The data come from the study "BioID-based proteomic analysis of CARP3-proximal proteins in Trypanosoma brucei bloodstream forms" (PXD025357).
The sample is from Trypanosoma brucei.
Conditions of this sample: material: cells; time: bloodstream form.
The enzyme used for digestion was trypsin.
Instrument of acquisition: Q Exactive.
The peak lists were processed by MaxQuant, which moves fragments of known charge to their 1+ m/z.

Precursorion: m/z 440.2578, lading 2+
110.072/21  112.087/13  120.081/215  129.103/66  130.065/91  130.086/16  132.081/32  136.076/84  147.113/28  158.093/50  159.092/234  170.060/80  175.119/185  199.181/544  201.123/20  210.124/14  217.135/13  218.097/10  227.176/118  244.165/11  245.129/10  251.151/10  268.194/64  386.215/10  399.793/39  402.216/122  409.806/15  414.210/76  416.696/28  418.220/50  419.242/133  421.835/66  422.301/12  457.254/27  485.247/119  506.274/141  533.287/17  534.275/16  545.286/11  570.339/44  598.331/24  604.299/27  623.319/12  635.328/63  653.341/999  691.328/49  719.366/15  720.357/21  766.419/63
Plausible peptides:
- LIFSPFR - confident, 99%
Modifications: none
Chemical formula: C44H66N10O9
Monoisotopic mass: 878.5014 Da
Error: -0.4 ppm
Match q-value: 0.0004
Protein: Fatty acyl CoA synthetase 2 (Tb09.160.2780, Q38FB9)
Protein positions: 424-430
Species: Trypanosoma brucei
Observed mass: 878.501 Da
Residues whose order the peaks leave open: P5-F6
Annotation: {"112.087": "immonium R-NH3", "120.081": "immonium F", "158.093": "y1-NH3", "175.119": "y1", "199.181": "a2", "227.176": "b2", "245.129": "y4-NH3²⁺", "402.216": "y3-NH3", "419.242": "y3", "506.274": "y4", "635.328": "y5-H2O", "653.341": "y5", "766.419": "y6"}